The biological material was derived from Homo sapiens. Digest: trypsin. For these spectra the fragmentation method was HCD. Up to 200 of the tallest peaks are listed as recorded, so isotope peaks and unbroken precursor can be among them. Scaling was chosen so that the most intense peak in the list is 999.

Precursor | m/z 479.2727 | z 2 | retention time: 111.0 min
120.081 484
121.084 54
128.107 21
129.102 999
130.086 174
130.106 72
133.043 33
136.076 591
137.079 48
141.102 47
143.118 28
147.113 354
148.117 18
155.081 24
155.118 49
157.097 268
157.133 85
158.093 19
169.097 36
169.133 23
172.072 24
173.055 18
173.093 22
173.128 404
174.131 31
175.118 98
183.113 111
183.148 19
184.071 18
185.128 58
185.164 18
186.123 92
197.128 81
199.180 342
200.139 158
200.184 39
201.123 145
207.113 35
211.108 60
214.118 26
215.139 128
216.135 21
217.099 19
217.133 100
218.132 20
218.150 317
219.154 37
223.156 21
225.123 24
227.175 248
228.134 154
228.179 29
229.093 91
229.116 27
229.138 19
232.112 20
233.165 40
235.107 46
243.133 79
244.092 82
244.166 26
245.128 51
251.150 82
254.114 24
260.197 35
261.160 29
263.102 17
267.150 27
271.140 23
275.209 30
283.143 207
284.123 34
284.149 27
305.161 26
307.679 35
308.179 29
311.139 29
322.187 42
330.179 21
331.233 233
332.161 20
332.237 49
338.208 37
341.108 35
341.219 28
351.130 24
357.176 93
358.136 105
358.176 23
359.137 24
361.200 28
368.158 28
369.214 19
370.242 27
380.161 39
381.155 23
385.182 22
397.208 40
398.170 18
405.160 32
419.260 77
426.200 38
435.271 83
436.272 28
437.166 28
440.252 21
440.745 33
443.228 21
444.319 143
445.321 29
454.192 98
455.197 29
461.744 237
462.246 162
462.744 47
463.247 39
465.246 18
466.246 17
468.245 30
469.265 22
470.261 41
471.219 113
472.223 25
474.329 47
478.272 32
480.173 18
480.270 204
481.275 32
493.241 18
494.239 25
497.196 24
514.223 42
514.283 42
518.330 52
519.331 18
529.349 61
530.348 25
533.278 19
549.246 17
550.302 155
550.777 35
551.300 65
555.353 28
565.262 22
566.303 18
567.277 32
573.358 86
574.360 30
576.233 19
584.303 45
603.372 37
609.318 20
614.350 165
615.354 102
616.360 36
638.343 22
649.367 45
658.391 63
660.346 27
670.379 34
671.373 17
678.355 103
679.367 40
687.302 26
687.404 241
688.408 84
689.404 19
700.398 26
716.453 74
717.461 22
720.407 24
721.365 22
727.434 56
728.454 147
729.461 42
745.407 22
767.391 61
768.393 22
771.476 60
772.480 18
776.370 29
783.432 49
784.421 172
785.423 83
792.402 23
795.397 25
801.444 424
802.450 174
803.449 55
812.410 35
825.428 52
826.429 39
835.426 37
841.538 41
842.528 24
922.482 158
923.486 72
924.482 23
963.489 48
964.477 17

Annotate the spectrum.
147.11: y1 +K | 218.15: y2 +A | 331.23: y3 +L | 444.32: y4 +L | 573.36: y5 +E | 687.40: y6 +N | 801.44: y7 +N | 157.10: b1 +[Carbamyl]-L | 271.14: b2 +N | 385.18: b3 +N | 514.22: b4 +E | 130.09: y1-NH3 | 200.14: y2-H2O | 201.12: y2-NH3 | 555.35: y5-H2O | 670.38: y6-NH3 | 783.43: y7-H2O | 784.42: y7-NH3 | 254.11: b2-NH3 | 368.16: b3-NH3 | 497.20: b4-NH3 | 129.10: a1 | 470.26: precursor-H2O(2+) | 357.18: internal-NEL | 358.14: internal-NNE | 471.22: internal-NNEL | 130.11: a1 isotope | 148.12: y1 isotope | 219.15: y2 isotope | 332.24: y3 isotope | 358.18: internal-NEL isotope | 359.14: internal-NNE isotope | 445.32: y4 isotope | 472.22: internal-NNEL isotope | 574.36: y5 isotope | 688.41: y6 isotope | 785.42: y7-NH3 isotope | 802.45: y7 isotope | 803.45: y7 2nd isotope

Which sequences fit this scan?
[Carbamyl]-LNNELLAK, probable

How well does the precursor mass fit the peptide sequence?
From the calculated m/z, 479.2718, an error of +1.8 ppm follows.

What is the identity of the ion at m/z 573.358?
m/z 573.358, ion y5, the last 5 residues (ELLAK), charge 1+.